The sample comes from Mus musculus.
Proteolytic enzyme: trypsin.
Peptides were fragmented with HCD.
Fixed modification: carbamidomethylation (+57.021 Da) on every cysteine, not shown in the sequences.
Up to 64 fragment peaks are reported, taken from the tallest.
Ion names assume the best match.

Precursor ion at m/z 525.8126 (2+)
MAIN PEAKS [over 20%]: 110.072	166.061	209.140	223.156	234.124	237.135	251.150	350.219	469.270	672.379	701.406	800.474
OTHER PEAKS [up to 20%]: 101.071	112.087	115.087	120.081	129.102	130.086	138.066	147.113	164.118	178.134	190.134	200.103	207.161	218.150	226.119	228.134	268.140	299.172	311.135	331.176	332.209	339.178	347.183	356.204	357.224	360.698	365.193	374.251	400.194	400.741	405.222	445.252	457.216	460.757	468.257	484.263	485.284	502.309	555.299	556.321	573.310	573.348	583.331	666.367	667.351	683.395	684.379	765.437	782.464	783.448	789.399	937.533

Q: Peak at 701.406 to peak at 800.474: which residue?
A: That is a gap of 99.068, so it matches valine (V) (residue mass 99.068).

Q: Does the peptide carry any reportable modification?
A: The answer is no.

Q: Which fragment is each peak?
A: y1 +K = 147.113, y2 +A = 218.150, y3 +R = 374.251, y4 +Q = 502.309, y5 +A = 573.348, y6 +Q = 701.406, y7 +V = 800.474, y7++ = 400.741, y8 +H = 937.533, y8++ = 469.270, b2 +IH = 251.150, b3 +V = 350.219, y1-H2O = 129.102, y1-NH3 = 130.086, y3-NH3 = 357.224, y4-NH3 = 485.284, y5-NH3 = 556.321, y6-NH3 = 684.379, y7-NH3 = 783.448, y8-NH3++ = 460.757, b3-H2O = 332.209, a2 = 223.156, int. QA = 200.103, int. HV-CO = 209.140, int. VQ = 228.134, int. HV = 237.135, int. VQA = 299.172, int. AQR = 356.204, int. HVQ = 365.193, int. QAQR = 484.263, imm Q = 101.071, imm H = 110.072, imm R-NH3 = 112.087

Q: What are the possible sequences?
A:
#1 IHVQAQRAK - high